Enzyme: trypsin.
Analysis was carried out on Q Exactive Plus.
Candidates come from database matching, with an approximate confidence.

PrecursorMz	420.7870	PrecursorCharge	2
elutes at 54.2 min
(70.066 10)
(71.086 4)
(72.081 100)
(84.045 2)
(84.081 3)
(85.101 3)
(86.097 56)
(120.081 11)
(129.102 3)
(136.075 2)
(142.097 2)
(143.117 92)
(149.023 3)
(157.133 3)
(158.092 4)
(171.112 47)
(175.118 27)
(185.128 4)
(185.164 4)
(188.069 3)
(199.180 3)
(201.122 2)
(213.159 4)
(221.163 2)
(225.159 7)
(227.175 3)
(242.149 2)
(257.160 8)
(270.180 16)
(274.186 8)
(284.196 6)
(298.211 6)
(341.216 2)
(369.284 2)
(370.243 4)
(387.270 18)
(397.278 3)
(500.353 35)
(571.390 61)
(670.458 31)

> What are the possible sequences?
GLVALLVR
Confidence in the match: 0.99
Other contenders: none close

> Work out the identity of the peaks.
- 72.081: Imm-V
- 143.117: a2
- 571.390: y5
- 86.097: Imm-L/I
- 171.112: b2
- 500.353: y4
- 670.458: y6
- 175.118: y1
- 387.270: y3
- 270.180: b3
- 257.160: y2-NH3
- 274.186: y2
- 298.211: internal ALL
- 284.196: internal LVA
- 370.243: y3-NH3
- 185.128: internal AL
- 185.164: internal LV-CO
- 213.159: internal LV
- 158.092: y1-NH3
- 157.133: internal AL-CO
- 397.278: internal LVAL
- 199.180: internal LL-CO
- 227.175: internal LL
- 341.216: b4

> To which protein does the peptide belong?
Fe-S metabolism associated domain-containing protein (PTTT1_LOCUS52231, A0A8J9SH24), residues 67 to 74.

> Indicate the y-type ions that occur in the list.
y1, y2, y3, y4, y5 and y6.

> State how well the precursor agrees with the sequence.
From the calculated m/z, 420.7869, an error of +0.2 ppm follows.

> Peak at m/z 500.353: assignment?
For m/z 500.353, the assignment is y4: the last 4 residues (LLVR), charge 1+.